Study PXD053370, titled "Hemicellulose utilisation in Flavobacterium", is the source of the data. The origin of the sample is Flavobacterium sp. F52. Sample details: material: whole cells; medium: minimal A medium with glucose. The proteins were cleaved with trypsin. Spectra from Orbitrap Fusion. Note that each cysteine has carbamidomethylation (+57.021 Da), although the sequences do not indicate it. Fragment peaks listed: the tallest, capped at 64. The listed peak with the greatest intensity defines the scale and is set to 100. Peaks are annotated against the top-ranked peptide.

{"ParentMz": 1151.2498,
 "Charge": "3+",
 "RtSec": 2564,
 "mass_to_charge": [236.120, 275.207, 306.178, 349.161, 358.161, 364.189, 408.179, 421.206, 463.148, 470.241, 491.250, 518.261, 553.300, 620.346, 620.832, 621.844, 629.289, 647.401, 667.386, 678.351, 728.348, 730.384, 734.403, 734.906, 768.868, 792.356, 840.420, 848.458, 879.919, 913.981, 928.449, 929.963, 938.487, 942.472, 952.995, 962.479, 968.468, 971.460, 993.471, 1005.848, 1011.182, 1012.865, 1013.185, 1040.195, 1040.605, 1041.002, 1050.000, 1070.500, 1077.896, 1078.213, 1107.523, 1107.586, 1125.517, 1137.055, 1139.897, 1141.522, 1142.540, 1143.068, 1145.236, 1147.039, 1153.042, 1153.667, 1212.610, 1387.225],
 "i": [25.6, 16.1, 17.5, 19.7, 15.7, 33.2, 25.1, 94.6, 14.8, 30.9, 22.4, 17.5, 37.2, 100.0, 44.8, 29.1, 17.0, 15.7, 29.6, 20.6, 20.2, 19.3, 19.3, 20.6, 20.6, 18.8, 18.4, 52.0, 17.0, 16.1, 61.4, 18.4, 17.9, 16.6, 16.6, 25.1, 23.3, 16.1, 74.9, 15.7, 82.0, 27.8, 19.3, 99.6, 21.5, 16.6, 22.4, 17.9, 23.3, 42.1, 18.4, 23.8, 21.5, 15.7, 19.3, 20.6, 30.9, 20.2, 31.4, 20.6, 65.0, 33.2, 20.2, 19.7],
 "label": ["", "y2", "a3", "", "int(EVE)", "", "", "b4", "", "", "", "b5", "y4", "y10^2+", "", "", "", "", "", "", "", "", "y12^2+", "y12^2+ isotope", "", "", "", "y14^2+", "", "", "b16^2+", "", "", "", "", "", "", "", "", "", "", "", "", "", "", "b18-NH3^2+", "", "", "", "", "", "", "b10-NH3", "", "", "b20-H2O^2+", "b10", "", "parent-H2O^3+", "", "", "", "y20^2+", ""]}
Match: GYLSPYFVTNPEKMEVELDSPYILLYDKK
Probability correct: 90%
Mods: none
Share of listed intensity explained: 32%
Bond coverage: 10 of 28
Neutral mass: 3450.728 Da